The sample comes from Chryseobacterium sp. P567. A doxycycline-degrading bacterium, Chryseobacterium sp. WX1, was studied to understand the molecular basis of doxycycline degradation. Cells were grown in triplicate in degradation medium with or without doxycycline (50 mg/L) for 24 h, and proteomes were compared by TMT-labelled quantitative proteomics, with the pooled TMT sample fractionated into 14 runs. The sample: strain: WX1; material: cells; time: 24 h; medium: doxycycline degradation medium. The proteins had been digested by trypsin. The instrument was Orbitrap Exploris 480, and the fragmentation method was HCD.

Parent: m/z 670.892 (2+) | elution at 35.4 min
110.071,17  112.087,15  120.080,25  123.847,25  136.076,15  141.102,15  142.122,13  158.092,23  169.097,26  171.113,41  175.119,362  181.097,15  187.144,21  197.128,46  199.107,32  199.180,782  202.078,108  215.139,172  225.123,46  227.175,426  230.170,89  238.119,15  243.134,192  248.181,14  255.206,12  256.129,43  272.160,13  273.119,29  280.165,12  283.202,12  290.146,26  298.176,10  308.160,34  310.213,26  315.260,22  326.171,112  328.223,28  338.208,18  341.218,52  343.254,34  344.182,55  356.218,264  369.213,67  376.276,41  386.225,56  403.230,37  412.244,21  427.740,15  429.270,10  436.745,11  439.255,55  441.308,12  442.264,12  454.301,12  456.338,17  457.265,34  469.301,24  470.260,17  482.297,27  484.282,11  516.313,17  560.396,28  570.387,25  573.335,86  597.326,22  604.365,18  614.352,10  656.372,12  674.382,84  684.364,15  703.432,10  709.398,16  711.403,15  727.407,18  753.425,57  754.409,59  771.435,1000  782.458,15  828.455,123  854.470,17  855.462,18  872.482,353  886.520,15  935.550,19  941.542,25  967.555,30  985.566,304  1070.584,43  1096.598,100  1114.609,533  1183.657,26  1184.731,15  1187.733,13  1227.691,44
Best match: IIELTPTGIIDR
Conf.: confident, 99%
Molecular formula: C60H105N15O19
Monoisotopic mass: 1339.7711 Da
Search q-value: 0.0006
Fragment annotation:
ion	m/z
y1 +R	175.12
y2 +D	290.15
y3 +I	403.23
y4 +I	516.31
y5 +G	573.34
y6 +T	674.38
y7 +P	771.44
y7²⁺	386.23
y8 +T	872.48
y8²⁺	436.75
y9 +L	985.57
y10 +E	1114.61
y11 +I	1227.69
y11²⁺	614.35
b2 +II	227.18
b3 +E	356.22
b4 +L	469.30
y1-NH3	158.09
y2-NH3	273.12
y6-H2O	656.37
y7-H2O	753.43
y7-NH3	754.41
y8-H2O	854.47
y8-NH3	855.46
y8-H2O²⁺	427.74
y9-H2O	967.56
y9-H2O²⁺	484.28
y10-H2O	1096.60
b3-H2O	338.21
a2	199.18
a3	328.22
a4	441.31
GI internal	171.11
TP-H2O internal	181.10
LT-CO internal	187.14
LT-H2O internal	197.13
TP internal	199.11
LT internal	215.14
IE-H2O internal	225.12
PTG-H2O internal	238.12
IE internal	243.13
PTG internal	256.13
TGI internal	272.16
ELT-H2O internal	326.17
ELT internal	344.18
PTGI internal	369.21
IELT internal	457.27
PTGII internal	482.30
PTGIID internal	597.33
Imm-R-NH3	112.09